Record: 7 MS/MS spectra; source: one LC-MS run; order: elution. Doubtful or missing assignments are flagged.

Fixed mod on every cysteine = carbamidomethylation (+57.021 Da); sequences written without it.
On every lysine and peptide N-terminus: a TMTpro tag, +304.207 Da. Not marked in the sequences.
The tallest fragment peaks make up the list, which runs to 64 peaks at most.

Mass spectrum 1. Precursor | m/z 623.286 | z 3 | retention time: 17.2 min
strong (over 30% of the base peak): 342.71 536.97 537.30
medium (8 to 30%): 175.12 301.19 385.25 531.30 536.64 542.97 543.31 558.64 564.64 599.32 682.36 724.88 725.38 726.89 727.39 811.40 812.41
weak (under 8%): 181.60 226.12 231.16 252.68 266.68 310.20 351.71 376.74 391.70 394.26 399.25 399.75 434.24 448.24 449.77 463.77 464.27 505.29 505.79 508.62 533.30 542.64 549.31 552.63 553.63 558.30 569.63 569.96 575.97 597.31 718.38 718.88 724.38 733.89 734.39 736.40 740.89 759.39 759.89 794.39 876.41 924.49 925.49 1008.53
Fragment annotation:
ion	m/z
y1	175.12
y5	599.32
b1^2+	231.16
b2^2+	266.68
y6-64	682.36
y7-64	811.40
y8-64	924.49
b3-98^2+	301.19
b4-98^2+	391.70
b5-98^2+	448.24
y7-64 isotope	812.41
Interpretation: RAS(+79.97)T(+79.97)IEM(+15.99)PQQAR
Probability correct: 0.90
Intensity explained: 16%
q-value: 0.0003
Order not fixed by the main ion series: S3-M7, P8-A11

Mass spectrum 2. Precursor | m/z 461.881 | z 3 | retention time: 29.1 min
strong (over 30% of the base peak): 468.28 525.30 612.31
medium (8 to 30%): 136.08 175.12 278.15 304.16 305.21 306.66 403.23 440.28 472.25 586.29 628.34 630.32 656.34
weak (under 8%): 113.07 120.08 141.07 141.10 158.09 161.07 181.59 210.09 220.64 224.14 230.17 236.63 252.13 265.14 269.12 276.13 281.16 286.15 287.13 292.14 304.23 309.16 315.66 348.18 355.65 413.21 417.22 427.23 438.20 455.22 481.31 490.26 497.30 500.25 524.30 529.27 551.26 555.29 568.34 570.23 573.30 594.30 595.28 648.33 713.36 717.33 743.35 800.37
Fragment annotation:
ion	m/z
y1	175.12
y2	304.16
y3	403.23
y4	570.23
b1	468.28
b2	525.30
b3	656.34
b4	713.36
y1-17	158.09
y2-18	286.15
y2-17	287.13
y4-98	472.25
y4-98^2+	236.63
y5-98	573.30
y6-98	630.32
y6-98^2+	315.66
y6-18^2+	355.65
a1	440.28
a2	497.30
a3	628.34
Imm-Y	136.08
cleaved tag	305.21
Interpretation: YGMGTS(+79.97)VER
Probability correct: 0.95
Intensity explained: 61%
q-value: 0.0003
Order not fixed by the main ion series: none

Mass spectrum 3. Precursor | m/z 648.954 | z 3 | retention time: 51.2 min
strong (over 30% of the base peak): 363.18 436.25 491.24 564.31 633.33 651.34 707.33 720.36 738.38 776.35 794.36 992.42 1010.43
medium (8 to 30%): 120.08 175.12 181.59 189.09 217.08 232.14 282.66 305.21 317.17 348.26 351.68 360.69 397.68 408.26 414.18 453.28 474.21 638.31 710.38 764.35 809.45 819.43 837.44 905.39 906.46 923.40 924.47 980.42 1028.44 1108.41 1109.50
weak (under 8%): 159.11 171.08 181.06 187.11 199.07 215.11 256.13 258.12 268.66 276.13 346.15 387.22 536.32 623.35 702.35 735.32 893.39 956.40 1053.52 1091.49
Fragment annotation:
ion	m/z
y1	175.12
y2	232.14
y3	363.18
y4	491.24
y5	638.31
y9	1108.41
b1	436.25
b2	564.31
b3	651.34
b4	738.38
b5	837.44
b6	924.47
b7	1053.52
y2-17	215.11
y3-17	346.15
y4-17	474.21
y6-98	707.33
y7-98	794.36
y7-98^2+	397.68
y8-98	923.40
y9-98	1010.43
y10-98	1109.50
b3-18	633.33
b4-18	720.36
b5-18	819.43
b6-18	906.46
a1	408.26
a2	536.32
a3	623.35
a4	710.38
a5	809.45
internal SV-28	159.11
internal SV	187.11
internal SE-28	189.09
internal SE-18	199.07
internal SE	217.08
internal FQ	276.13
Imm-F	120.08
cleaved tag	305.21
Interpretation: MQSSVSESS(+79.97)FQMGR
Probability correct: 0.95
Intensity explained: 72%
Order not fixed by the main ion series: S8-S9

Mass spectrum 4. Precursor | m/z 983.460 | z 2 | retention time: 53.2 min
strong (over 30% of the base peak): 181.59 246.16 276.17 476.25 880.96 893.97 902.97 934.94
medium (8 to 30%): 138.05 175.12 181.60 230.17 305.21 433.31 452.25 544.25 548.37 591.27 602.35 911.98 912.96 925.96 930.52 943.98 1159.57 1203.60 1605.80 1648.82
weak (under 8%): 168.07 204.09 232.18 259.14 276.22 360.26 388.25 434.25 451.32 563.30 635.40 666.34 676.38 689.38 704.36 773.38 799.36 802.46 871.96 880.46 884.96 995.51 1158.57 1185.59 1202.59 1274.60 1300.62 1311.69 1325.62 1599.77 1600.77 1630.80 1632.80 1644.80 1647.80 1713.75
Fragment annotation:
ion	m/z
y1	175.12
y2	276.17
y4	476.25
y5	591.27
y6	704.36
b1	452.25
b3	666.34
y2-17	259.14
y7-98	773.38
y11-98	1202.59
b3-64	602.35
b4-64	689.38
b5-64	802.46
b6-64	930.52
cleaved tag	305.21
Interpretation: M(+15.99)VDSLQTS(+79.97)LDAETR
Probability correct: 0.65
Competing matches: M(+15.99)VDS(+79.97)LQTSLDAETR 0.25

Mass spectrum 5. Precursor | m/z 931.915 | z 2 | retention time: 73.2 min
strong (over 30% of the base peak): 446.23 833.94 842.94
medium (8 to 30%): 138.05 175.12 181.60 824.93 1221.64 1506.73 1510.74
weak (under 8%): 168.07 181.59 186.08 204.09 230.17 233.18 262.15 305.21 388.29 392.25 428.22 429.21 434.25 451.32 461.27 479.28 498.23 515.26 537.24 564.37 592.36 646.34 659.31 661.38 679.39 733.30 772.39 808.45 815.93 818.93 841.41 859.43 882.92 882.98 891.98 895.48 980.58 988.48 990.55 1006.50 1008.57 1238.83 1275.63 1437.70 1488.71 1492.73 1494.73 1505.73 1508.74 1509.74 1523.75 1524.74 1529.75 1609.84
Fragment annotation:
ion	m/z
y1	175.12
y2	262.15
y4	446.23
b1	392.25
b2	479.28
b3	592.36
y4-18	428.22
y4-17	429.21
y5-98	515.26
y7-98	659.31
y8-98	772.39
y9-98	859.43
y10-98	1006.50
b2-18	461.27
b4-98	661.38
b5-98	808.45
b6-98	895.48
b7-98	1008.57
a3	564.37
p-98^2+	882.92
cleaved tag	305.21
Interpretation: SSLS(+79.97)FSLSGS(+79.97)PSSR
Probability correct: 0.95
Intensity explained: 27%
Order not fixed by the main ion series: S4-S10, P11-S12

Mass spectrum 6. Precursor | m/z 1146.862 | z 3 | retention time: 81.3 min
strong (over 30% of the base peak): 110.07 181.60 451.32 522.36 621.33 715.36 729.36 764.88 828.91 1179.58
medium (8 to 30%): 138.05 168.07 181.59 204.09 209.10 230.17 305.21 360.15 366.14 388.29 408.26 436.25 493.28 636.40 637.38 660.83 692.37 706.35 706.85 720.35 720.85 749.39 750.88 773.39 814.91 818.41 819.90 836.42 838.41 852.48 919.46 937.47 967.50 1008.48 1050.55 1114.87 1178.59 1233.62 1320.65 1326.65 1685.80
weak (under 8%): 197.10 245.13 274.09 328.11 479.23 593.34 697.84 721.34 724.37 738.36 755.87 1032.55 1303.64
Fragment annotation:
ion	m/z
y1	451.32
y2	522.36
y3	636.40
y8	1178.59
y10^2+	720.85
b1	436.25
b2	493.28
b3	621.33
b4	692.37
b5	749.39
b6	836.42
b7	937.47
b8	1050.55
b6-18	818.41
b7-18	919.46
b8-18	1032.55
b10-98	1233.62
b11-98	1320.65
b12-98^2+	729.36
b13-98^2+	764.88
b14-98^2+	828.91
b17-98^2+	1008.48
a1	408.26
a3	593.34
internal HA	209.10
internal PF	245.13
internal PDD	328.11
internal PFD	360.15
Imm-H	110.07
cleaved tag	305.21
Interpretation: MGQAGSTIS(+79.97)NSHAQPFDFPDDSQNAK
Probability correct: 0.60
Competing matches: MGQAGSTISNS(+79.97)HAQPFDFPDDSQNAK 0.35

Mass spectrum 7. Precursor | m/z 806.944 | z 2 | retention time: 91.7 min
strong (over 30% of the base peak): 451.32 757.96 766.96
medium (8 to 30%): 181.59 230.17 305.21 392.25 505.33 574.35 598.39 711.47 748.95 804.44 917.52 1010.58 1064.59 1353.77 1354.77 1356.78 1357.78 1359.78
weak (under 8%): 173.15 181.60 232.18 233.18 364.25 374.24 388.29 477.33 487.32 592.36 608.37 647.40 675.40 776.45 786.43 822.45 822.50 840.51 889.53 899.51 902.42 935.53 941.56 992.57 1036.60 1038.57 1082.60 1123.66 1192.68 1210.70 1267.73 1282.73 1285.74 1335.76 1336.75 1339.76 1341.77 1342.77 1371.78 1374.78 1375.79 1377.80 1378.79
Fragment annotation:
ion	m/z
y1	451.32
y2	598.39
y3	711.47
y4	840.51
y5	941.56
b1	392.25
b2	505.33
b5	902.42
y4-18	822.50
y6-98	1010.58
y7-98	1123.66
b2-18	487.32
b3-98	574.35
b4-98	675.40
b5-98	804.44
b6-98	917.52
b7-98	1064.59
a1	364.25
a2	477.33
p-98^2+	757.96
cleaved tag	305.21
Interpretation: SLS(+79.97)TELFK
Probability correct: 0.45
Competing matches: SLS(+79.97)TEIFK 0.45

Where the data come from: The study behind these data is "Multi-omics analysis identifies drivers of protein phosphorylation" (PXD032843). The sample comes from Mus musculus. The digest was prepared with trypsin. Fragmentation was carried out by HCD.